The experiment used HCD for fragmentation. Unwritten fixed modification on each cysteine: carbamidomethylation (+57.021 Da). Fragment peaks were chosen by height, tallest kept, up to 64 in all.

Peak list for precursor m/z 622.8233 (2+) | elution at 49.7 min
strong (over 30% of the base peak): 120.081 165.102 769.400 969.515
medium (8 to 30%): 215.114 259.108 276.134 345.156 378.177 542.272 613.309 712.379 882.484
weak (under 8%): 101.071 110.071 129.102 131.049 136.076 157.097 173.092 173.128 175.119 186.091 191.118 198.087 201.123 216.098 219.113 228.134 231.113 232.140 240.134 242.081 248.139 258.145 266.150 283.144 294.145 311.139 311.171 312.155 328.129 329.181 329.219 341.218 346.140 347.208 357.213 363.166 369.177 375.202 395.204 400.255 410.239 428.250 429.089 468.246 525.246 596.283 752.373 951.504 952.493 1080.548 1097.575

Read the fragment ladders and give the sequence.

Neutral precursor mass: 1243.632 Da, from m/z 622.8233 at charge 2+.

y series | from C-terminus | start H2O + H+ (19.018):
y2 232.140: +213.122 = a gap that may be G + R, or N + V (this step gives no order)
y3 395.204: +163.064 = Y
y4 542.272: +147.068 = F
y5 613.309: +71.037 = A
y6 712.379: +99.070 = V
y7 769.400: +57.021 = G
y8 882.484: +113.084 = L/I
y9 969.515: +87.031 = S
y10 1097.575: +128.060 = Q
Gap between the last y ion and the whole peptide (MH+): 147.06 = F

Start at 1.007 (a proton) and follow the b series from the N-terminus:
b2 276.134: +275.127 = a gap that may be F + Q, or K + M(+15.99) (this step gives no order)
b3 363.166: +87.032 = S

That gives FQSLGVAFY[213.122]; these steps do not settle the rest. I and L are not distinguished.

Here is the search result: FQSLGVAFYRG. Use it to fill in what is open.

213.122 Da is RG, whose residues add up to 213.123.
Its calculated mass is 1243.635 Da, and the precursor gives 1243.632.

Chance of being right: 99%
Peak labels: y2 = 232.140, y3 = 395.204, y4 = 542.272, y5 = 613.309, y6 = 712.379, y7 = 769.400, y8 = 882.484, y9 = 969.515, y10 = 1097.575, b2 = 276.134, b3 = 363.166, y2-NH3 = 215.114, y3-NH3 = 378.177, y4-NH3 = 525.246, y5-NH3 = 596.283, y7-NH3 = 752.373, y9-H2O = 951.504, y9-NH3 = 952.493, y10-NH3 = 1080.548, b2-NH3 = 259.108, b3-H2O = 345.156, b3-NH3 = 346.140, a2 = 248.139, GV-CO internal = 129.102, GV internal = 157.097, SL-CO internal = 173.128, AF-CO internal = 191.118, QS-H2O internal = 198.087, SL internal = 201.123, QS internal = 216.098, AF internal = 219.113, GVA internal = 228.134, SLG-H2O internal = 240.134, SLG internal = 258.145, FY-CO internal = 283.144, FY internal = 311.139, QSL-H2O internal = 311.171, QSL internal = 329.181, LGVA internal = 341.218, SLGV internal = 357.213, GVAF internal = 375.202, imm. Q = 101.071, imm. F = 120.081, imm. Y = 136.076